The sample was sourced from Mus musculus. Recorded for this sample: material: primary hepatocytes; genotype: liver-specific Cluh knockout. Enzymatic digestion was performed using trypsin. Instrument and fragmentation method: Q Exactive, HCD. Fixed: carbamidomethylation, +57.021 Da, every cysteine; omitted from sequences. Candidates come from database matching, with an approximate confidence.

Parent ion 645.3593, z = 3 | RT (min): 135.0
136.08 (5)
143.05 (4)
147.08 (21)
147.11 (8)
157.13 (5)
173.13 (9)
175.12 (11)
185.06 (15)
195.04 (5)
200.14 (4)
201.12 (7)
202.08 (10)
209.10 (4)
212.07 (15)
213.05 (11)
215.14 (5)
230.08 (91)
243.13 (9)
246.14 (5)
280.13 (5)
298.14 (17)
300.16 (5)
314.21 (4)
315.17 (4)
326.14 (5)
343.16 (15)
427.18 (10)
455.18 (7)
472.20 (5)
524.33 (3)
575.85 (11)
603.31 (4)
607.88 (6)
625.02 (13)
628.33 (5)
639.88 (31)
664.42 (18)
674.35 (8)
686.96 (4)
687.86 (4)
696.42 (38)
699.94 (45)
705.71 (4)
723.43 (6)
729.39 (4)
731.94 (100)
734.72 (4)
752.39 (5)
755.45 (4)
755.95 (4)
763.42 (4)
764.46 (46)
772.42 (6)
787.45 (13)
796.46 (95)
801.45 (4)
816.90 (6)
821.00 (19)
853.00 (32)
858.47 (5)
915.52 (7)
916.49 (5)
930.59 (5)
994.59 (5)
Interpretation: DNLEALQRPM[Oxidation]LLHLVR
Confidence in the match: 0.99
Mods: oxidation on M10
Theoretical neutral mass: 1933.0568 Da
Error: -0.4 ppm
Matched intensity: 74%
Bonds covered: 9 of 15
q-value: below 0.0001
From protein: Microsomal triglyceride transfer protein large subunit (Mttp, O08601)
Protein positions: 114-129
Species: Mus musculus
Stretches of unproven order: D1-N2, P9-L12, H13-V15
Peak assignments: 175.12: y1 | 202.08: a2 | 212.07: b2-H2O | 213.05: b2-NH3 | 215.14: LE-CO internal | 230.08: b2 | 243.13: LE internal | 315.17: a3 | 326.14: b3-NH3 | 343.16: b3 | 455.18: b4-NH3 | 472.20: b4 | 524.33: y4 | 575.85: y9++ | 607.88: y10-CH4SO++ | 639.88: y10++ | 664.42: y11-CH4SO++ | 696.42: y11++ | 699.94: y12-CH4SO++ | 723.43: y12-NH3++ | 731.94: y12++ | 764.46: y13-CH4SO++ | 787.45: y13-H2O++ | 796.46: y13++ | 821.00: y14-CH4SO++ | 853.00: y14++ | 930.59: y8-CH4SO | 994.59: y8